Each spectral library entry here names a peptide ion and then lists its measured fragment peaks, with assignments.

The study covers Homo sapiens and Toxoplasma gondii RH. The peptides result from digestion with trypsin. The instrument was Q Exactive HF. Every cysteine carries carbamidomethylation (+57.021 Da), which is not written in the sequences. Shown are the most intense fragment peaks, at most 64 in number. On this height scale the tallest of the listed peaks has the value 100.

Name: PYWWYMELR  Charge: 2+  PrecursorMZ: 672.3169
{1083.511, 100} = y7
{897.430, 61} = y6
{1246.571, 38} = y8
{711.352, 24} = y5
{966.493, 18}
{837.450, 16}
{698.386, 12}
{916.453, 11}
{233.129, 10} = a2
{1045.553, 10}
{1113.556, 9}
{731.365, 8}
{932.476, 7}
{660.339, 7}
{1047.482, 7}
{758.420, 7}
{595.321, 6}
{755.951, 6}
{708.411, 6}
{993.498, 6}
{762.386, 6}
{548.287, 6} = y4
{802.414, 5}
{261.124, 5} = b2
{545.307, 5}
{627.329, 5}
{590.327, 5}
{987.541, 5}
{1095.600, 5}
{831.904, 5}
{288.204, 5} = y2
{866.466, 4}
{1119.604, 4}
{447.203, 4} = b3
{783.377, 4}
{919.430, 4}
{743.374, 4}
{175.119, 4} = y1
{601.339, 3}
{1030.469, 3}
{575.312, 3}
{700.866, 3}
{120.081, 3}
{686.870, 3}
{201.124, 3}
{768.352, 3}
{845.455, 3}
{848.420, 3}
{863.523, 3}
{159.092, 3} = imm. W
{911.421, 2}
{528.752, 2}
{136.076, 2} = imm. Y
{350.148, 2}
{880.408, 2} = y6-NH3
{613.328, 2}
{510.164, 2}
{322.155, 2}
{221.129, 2}
{694.318, 2} = y5-NH3
{381.696, 2}
{669.332, 2}
{777.389, 2}
{827.437, 2}
Assignment confidence: 0.99

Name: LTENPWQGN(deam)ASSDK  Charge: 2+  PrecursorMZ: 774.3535
{1090.483, 100} = y10
{942.469, 53}
{679.291, 52} = y7
{1079.530, 35}
{993.431, 32} = y9
{790.324, 32} = y8-NH3
{1216.586, 23}
{807.349, 23} = y8
{507.242, 22} = y5
{752.709, 22}
{841.425, 15}
{1072.472, 15} = y10-H2O
{622.270, 15} = y6
{1204.532, 14} = y11
{975.482, 14}
{1230.609, 13}
{1105.533, 12}
{753.042, 12}
{545.744, 12} = y10 2+
{766.890, 9}
{531.264, 9}
{1008.429, 9}
{753.378, 9}
{436.205, 8} = y4
{608.800, 8}
{924.460, 7}
{756.369, 7}
{412.199, 7} = int(PWQ)
{1061.516, 7}
{540.270, 6}
{950.431, 6}
{1003.451, 5}
{724.333, 5} = b6-NH3
{898.439, 5}
{835.394, 5}
{1119.528, 5}
{1059.510, 5}
{661.282, 5} = y7-H2O
{600.293, 5}
{979.477, 5}
{585.248, 4}
{284.140, 4} = int(PW)
{822.346, 4}
{275.126, 4}
{727.368, 4}
{1074.476, 4}
{929.408, 4}
{817.401, 4}
{696.337, 4}
{326.173, 4} = b3-H2O
{458.228, 4} = b4
{952.465, 4}
{694.349, 4}
{871.414, 4}
{584.248, 4} = int(PWQGN(deam))
{175.119, 3}
{288.204, 3}
{958.421, 3}
{349.173, 3} = y3
{197.129, 3} = b2-H2O
{1041.520, 3}
{558.342, 3}
{345.141, 3} = int(TEN)
{591.277, 3}
Assignment confidence: 0.99